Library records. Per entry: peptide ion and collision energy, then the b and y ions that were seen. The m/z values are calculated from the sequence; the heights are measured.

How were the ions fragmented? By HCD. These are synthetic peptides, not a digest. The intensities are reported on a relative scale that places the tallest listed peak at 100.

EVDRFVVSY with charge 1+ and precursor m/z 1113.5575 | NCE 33
182.081 1 y1
229.118 8 b2
269.113 5 y2
344.145 3 b3
368.182 2 y3
500.246 39 b4
647.315 10 b5
746.383 14 b6
770.420 100 y6
845.452 19 b7
885.446 6 y7
932.484 32 b8
984.515 26 y8

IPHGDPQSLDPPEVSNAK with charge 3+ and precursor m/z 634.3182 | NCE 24
147.113 1 y1
211.144 1 b2
218.150 1 y2
332.193 1 y3
348.203 1 b3
372.698 5 y7²⁺
373.185 2 b7²⁺
405.224 1 b4
416.701 9 b8²⁺
419.225 2 y4
421.224 100 y8²⁺
473.243 3 b9²⁺
478.738 6 y9²⁺
518.293 2 y5
520.251 7 b5
530.757 22 b10²⁺
535.280 1 y10²⁺
578.796 1 y11²⁺
579.283 1 b11²⁺
617.304 1 b6
627.809 1 b12²⁺
647.336 2 y6
691.352 1 y13²⁺
692.331 1 b13²⁺
741.865 1 b14²⁺
744.389 21 y7
745.363 9 b7
748.865 1 y14²⁺
832.395 9 b8
841.441 51 y8
945.479 5 b9
956.468 15 y9
1060.506 28 b10
1069.552 1 y10
1156.584 1 y11

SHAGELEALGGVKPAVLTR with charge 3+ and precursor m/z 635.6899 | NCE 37
175.119 26 y1
225.098 81 b2
296.135 18 b3
389.251 7 y3
482.199 12 b5
488.319 6 y4
499.311 5 y10²⁺
555.853 6 y11²⁺
559.356 10 y5
591.372 7 y12²⁺
595.283 9 b6
656.409 100 y6
724.326 17 b7
784.504 21 y7
795.363 26 b8
840.986 12 y17²⁺
908.447 7 b9
940.594 13 y9
997.615 51 y10
1110.699 16 y11
1181.736 12 y12
1310.779 8 y13

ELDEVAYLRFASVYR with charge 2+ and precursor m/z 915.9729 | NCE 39
175.119 100 y1
243.134 16 b2
338.182 15 y2
358.161 40 b3
437.251 6 y3
449.748 3 y7²⁺
487.203 26 b4
506.290 6 y8²⁺
524.283 12 y4
586.272 7 b5
587.822 8 y9²⁺
595.320 15 y5
623.341 11 y10²⁺
657.309 6 b6
672.875 36 y11²⁺
737.396 83 y12²⁺
742.388 33 y6
794.910 7 y13²⁺
820.372 2 b7
851.452 14 y14²⁺
1011.573 2 y8
1089.557 8 b9
1174.637 1 y9
1236.626 1 b10
1245.674 3 y10
1307.663 2 b11
1394.695 5 b12
1493.763 5 b13
1656.827 4 b14

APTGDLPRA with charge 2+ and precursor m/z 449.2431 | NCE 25
169.097 15 b2
228.650 1 y4²⁺
246.156 1 y2
270.145 5 b3
314.674 1 y6²⁺
327.166 1 b4
343.209 8 y3
365.198 5 y7²⁺
404.719 6 b8²⁺
413.725 100 y8²⁺
442.193 3 b5
456.293 10 y4
555.277 1 b6
571.320 7 y5
628.341 24 y6
729.389 40 y7
808.431 1 b8
826.442 3 y8

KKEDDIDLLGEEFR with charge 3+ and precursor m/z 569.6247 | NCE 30
129.102 1 b2²⁺
175.119 2 y1
257.197 1 b2
308.650 1 b5²⁺
319.151 1 y5²⁺
322.187 9 y2
365.193 2 b6²⁺
375.693 6 y6²⁺
386.240 1 b3
422.706 18 b7²⁺
432.235 1 y7²⁺
451.230 9 y3
479.248 17 b8²⁺
501.267 2 b4
535.790 4 b9²⁺
564.301 1 b10²⁺
580.273 10 y4
616.294 6 b5
637.294 100 y5
729.378 6 b6
750.378 29 y6
844.405 20 b7
863.462 5 y7
957.489 25 b8
978.489 3 y8
1070.573 1 b9

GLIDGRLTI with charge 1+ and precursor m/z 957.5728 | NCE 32
171.113 2 b2
233.150 1 y2
284.197 4 b3
399.224 2 b4
456.245 2 b5
502.335 2 y4
559.356 100 y5
612.346 19 b6
674.383 4 y6
725.430 4 b7
787.467 2 y7
826.478 6 b8
900.551 1 y8

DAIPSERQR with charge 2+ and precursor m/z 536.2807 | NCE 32
175.119 12 y1
187.071 18 b2
300.155 5 b3
303.178 6 y2
386.707 63 y6²⁺
443.249 10 y7²⁺
459.279 7 y3
478.767 100 y8²⁺
675.353 3 y5
769.384 3 b7
772.406 51 y6
897.442 3 b8

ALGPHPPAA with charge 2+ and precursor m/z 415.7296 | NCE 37
161.092 2 y2
185.128 13 b2
242.150 1 b3
258.145 20 y3
287.161 1 b6²⁺
339.203 1 b4
355.198 100 y4
476.262 3 b5
492.257 6 y5
573.314 2 b6
589.309 2 y6
646.331 16 y7
670.367 2 b7
741.404 1 b8
759.415 2 y8

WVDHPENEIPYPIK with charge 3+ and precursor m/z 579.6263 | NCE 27
147.113 8 y1
286.155 3 b2
309.186 18 y5²⁺
357.250 36 y3
439.693 1 b7²⁺
504.215 24 b8²⁺
520.313 5 y4
538.241 7 b4
560.757 4 b9²⁺
600.319 11 y10²⁺
617.366 100 y5
668.848 1 y11²⁺
726.362 19 y12²⁺
730.450 7 y6
775.896 26 y13²⁺
878.379 4 b7
973.535 4 y8
1007.422 52 b8
1120.506 6 b9
1199.631 6 y10